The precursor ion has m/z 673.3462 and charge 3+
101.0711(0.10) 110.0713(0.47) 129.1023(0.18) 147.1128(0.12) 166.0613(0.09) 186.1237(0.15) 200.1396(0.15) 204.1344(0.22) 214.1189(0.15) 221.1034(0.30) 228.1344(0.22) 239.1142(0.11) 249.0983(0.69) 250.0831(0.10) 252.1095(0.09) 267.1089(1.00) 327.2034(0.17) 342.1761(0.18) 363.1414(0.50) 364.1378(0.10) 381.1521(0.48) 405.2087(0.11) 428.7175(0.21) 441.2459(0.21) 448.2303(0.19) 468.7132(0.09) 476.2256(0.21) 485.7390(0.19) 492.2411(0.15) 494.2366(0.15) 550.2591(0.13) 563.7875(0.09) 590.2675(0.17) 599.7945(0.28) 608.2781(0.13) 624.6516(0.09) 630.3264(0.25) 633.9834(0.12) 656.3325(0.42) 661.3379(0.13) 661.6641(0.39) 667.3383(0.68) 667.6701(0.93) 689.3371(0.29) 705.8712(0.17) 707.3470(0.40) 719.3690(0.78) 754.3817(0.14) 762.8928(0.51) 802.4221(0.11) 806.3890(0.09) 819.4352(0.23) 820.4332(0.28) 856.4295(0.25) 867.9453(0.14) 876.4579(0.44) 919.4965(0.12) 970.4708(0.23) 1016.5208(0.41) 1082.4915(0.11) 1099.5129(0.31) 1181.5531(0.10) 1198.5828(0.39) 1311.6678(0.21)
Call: EHNINVIVENHGGLSSNGK (90%)
Precursor mass error: +9.4 ppm
Backbone bonds with an ion: 15 of 18
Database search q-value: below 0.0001
Protein match: Xylose isomerase domain-containing protein TIM barrel (Celly_1666, F0RAT4)
Location: 194-212
Organism: Cellulophaga lytica
Measured neutral mass: 2017.017 Da
Residues the ladder does not order: G12-L14, S16-N17
Labelled peaks:
110.0713 H immonium
129.1023 y1-H2O
147.1128 y1
186.1237 y2-H2O
200.1396 internal NI-CO
204.1344 y2
214.1189 internal NV
228.1344 internal NI
239.1142 a2
249.0983 b2-H2O
252.1095 internal HN
267.1089 b2
327.2034 internal INV
342.1761 internal NIN
363.1414 b3-H2O
381.1521 b3
405.2087 y4
428.7175 y9 2+
441.2459 internal NINV
476.2256 b4-H2O
485.7390 y10 2+
492.2411 y5
494.2366 b4
550.2591 y11 2+
590.2675 b5-H2O
599.7945 y12 2+
608.2781 b5
630.3264 y18 3+
656.3325 y13 2+
667.3383 prec-H2O 3+
667.6701 prec-NH3 3+
689.3371 b6-H2O
705.8712 y14 2+
707.3470 b6
719.3690 y8
754.3817 y15-NH3 2+
762.8928 y15 2+
802.4221 b7-H2O
819.4352 y16 2+
820.4332 b7
856.4295 y9
867.9453 y17-NH3 2+
876.4579 y17 2+
919.4965 b8
970.4708 y10
1082.4915 y11-NH3
1099.5129 y11
1181.5531 y12-NH3
1198.5828 y12
1311.6678 y13

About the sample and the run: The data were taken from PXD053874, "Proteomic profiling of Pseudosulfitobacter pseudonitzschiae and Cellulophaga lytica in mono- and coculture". Species in the dataset: Cellulophaga lytica and Pseudosulfitobacter pseudonitzschiae. Peptides were produced with trypsin as the protease. Fragment spectra were generated by HCD and measured on Orbitrap Exploris 480.